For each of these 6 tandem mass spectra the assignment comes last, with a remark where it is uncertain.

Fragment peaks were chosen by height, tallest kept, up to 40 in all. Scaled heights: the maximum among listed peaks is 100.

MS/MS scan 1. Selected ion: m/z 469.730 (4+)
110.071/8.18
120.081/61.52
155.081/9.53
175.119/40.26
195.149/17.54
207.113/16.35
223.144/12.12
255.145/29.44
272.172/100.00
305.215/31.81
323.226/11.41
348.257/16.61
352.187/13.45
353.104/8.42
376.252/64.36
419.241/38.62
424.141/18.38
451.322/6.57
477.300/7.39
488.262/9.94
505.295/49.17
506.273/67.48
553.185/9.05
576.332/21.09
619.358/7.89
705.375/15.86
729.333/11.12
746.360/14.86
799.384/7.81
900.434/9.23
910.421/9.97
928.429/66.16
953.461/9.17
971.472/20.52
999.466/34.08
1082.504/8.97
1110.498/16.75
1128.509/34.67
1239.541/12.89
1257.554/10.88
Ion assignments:
mz,ion
120.081,imm(F)
175.119,y1
255.145,y2-NH3
272.172,y2
305.215,intact tag
348.257,a1
353.104,int E[+23.9581]AQ
376.252,b1
419.241,y3
424.141,int AE[+23.9581]AQ
477.300,a2
488.262,y4-H2O
505.295,b2
506.273,y4
576.332,b3
619.358,y5
729.333,b4
900.434,a6
910.421,b6-H2O
928.429,b6
971.472,a7
999.466,b7
1110.498,b8-H2O
1128.509,b8
1239.541,b9-H2O
1257.554,b9
Best candidate: [+304.2071]-AEAEAQAEELSFPR with an aluminium ion in place of three protons (+23.958 Da) (unlocalised) - 90%
Precursor neutral mass: 1874.891 Da

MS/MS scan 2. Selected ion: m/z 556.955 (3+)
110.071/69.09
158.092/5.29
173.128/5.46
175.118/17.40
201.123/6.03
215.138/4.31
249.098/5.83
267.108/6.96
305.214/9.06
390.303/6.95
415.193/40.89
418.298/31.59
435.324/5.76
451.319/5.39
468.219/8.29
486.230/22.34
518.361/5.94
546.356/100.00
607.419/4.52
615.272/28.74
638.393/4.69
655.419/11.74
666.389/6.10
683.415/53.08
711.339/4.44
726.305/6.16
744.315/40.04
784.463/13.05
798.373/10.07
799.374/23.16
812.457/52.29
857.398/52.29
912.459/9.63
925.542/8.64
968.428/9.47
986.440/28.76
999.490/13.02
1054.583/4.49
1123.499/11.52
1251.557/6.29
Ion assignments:
mz,ion
110.071,imm(H)
158.092,y1-NH3
175.118,y1
249.098,int HE-H2O
267.108,int HE
305.214,intact tag
390.303,a1
415.193,y3
418.298,b1
468.219,y4-H2O
486.230,y4
518.361,a2
546.356,b2
615.272,y5
655.419,a3
666.389,b3-NH3
683.415,b3
726.305,y6-H2O
744.315,y6
784.463,a4
812.457,b4
857.398,y7
925.542,b5
968.428,y8-H2O
986.440,y8
1054.583,b6
1123.499,y9
1251.557,y10
Best candidate: [+304.2071]-IQHELEEAE[-18.0106]ER - 30%; alternatively [+304.2071]-LQHELEEAE[-18.0106]ER - 30%; alternatively [+304.2071]-IQHELEEAEE[-18.0106]R - 30%
Precursor neutral mass: 1667.843 Da

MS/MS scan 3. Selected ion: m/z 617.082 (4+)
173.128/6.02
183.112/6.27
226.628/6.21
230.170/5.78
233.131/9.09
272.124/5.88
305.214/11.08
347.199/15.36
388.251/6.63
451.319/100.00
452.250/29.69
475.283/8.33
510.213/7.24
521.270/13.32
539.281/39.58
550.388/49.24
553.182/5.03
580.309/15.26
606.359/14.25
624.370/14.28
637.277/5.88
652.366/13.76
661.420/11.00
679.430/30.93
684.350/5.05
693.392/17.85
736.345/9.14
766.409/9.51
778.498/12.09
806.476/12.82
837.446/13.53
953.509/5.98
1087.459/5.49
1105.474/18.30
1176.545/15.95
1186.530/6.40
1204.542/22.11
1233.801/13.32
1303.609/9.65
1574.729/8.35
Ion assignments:
mz,ion
272.124,int VGD
305.214,intact tag
451.319,y1
452.250,b1
475.283,b2-CH4SO
521.270,b2-H2O
539.281,b2
550.388,y2
624.370,a3
652.366,b3
661.420,y3-H2O
679.430,y3
766.409,b4
778.498,y4
837.446,b5
1087.459,b7-H2O
1105.474,b7
1176.545,a8
1186.530,b8-H2O
1204.542,b8
1303.609,b9
1574.729,b12
Best candidate: [+304.2071]-M[+15.9949]SINAEDVVVGDLVEVK[+304.2071] + an aluminium ion in place of three protons (+23.958 Da) (site open) - 90%
Taxon: Mus musculus
Precursor neutral mass: 2464.299 Da

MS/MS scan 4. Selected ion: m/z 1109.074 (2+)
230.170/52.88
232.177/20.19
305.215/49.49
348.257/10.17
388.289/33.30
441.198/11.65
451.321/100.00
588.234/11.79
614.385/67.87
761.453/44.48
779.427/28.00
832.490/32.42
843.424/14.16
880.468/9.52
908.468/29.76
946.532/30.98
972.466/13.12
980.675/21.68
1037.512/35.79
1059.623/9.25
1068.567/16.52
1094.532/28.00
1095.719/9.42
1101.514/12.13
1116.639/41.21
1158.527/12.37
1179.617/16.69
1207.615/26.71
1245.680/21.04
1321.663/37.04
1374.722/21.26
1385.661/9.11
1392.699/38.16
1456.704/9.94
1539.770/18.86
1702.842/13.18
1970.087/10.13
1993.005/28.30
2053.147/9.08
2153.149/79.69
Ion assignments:
mz,ion
305.215,intact tag
451.321,y1
614.385,y2
761.453,y3
779.427,b3-CH4SO
832.490,y4
843.424,b3
908.468,b4-CH4SO
946.532,y5
972.466,b4
1037.512,b5-CH4SO
1059.623,y6
1094.532,b6-CH4SO
1101.514,b5
1116.639,y7
1158.527,b6
1207.615,b7-CH4SO
1245.680,y8
1321.663,b8-CH4SO
1374.722,y9
1385.661,b8
1392.699,b9-CH4SO
1456.704,b9
1539.770,b10-CH4SO
1702.842,b11-CH4SO
Best candidate: [+304.2071]-M[+15.9949]YK[+100.0160]EEGLNAFYK[+304.2071] - 90%
Modified residues: a TMTpro tag on the N-terminus, oxidation on M1, succinylation on K3 and a TMTpro tag on K12
Monoisotopic mass: 2216.1321 Da
Taxon: Mus musculus
Precursor neutral mass: 2216.133 Da
Residues the ladder does not order: M1-K3

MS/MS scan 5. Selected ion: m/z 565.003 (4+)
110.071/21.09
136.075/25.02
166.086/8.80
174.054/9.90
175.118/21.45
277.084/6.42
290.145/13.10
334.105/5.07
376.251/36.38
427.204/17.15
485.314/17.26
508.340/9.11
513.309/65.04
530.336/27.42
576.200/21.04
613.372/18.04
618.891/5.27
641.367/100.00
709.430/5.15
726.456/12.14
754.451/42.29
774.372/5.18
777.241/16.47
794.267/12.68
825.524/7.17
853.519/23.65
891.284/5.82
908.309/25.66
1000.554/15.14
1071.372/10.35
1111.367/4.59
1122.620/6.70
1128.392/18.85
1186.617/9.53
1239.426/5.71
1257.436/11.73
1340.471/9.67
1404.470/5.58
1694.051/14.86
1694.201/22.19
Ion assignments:
mz,ion
110.071,imm(H)
136.075,imm(Y)
175.118,y1
277.084,int M[+15.9949]E
290.145,y2
334.105,int M[+15.9949]EG
376.251,b1
427.204,y3
485.314,a2
513.309,b2
576.200,y4
613.372,a3
641.367,b3
726.456,a4
754.451,b4
777.241,y5-NH3
794.267,y5
825.524,a5
853.519,b5
891.284,y6-NH3
908.309,y6
1000.554,b6
1071.372,y7
1111.367,y8-NH3
1122.620,b8-CH4SO
1128.392,y8
1186.617,b8
1239.426,y9-H2O
1257.436,y9
1340.471,y10-CH4SO
1404.470,y10
Best candidate: [+304.2071]-AHQLVM[+15.9949]EGYNW[+31.9898]C[+45.9877]HDR - 40%
Precursor neutral mass: 2255.983 Da

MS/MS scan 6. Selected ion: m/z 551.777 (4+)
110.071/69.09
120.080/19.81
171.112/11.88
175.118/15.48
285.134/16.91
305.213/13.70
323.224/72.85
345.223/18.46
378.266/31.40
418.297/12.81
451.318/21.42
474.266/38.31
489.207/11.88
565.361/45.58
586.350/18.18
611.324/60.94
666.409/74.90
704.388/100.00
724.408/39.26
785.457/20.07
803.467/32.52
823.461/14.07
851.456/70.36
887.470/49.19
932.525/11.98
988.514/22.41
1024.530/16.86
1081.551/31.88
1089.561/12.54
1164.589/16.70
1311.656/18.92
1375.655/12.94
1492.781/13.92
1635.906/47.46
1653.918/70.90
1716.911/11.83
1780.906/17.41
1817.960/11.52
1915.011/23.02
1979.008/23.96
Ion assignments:
mz,ion
110.071,imm(H)
120.080,imm(F)
175.118,y1
305.213,intact tag
345.223,y3
474.266,y4
611.324,y5
724.408,y6
887.470,y7
1024.530,y8
1081.551,y9
1164.589,y10-CH4SO
1311.656,y11-CH4SO
1375.655,y11
Best candidate: [+304.2071]-E[-18.0106]NPTTFM[+15.9949]GHYLHEVAR - 45%; alternatively [+304.2071]-ENPTT[-18.0106]FM[+15.9949]GHYLHEVAR - 20%; alternatively [+304.2071]-ENPT[-18.0106]TFM[+15.9949]GHYLHEVAR - 20%; alternatively [+304.2071]-E[-18.0106]NP[+15.9949]TTFMGHYLHEVAR - 5%
The site of the modification is ambiguous.
Taxon: Mus musculus
Precursor neutral mass: 2203.079 Da

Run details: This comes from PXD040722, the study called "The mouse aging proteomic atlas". organism=Mus musculus. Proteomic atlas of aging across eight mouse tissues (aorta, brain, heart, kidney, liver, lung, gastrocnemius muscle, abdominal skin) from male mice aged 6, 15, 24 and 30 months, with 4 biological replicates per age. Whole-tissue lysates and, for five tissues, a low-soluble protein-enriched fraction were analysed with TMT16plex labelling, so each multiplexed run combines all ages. Digestion was done with trypsin. Data were collected on Orbitrap Fusion Lumos.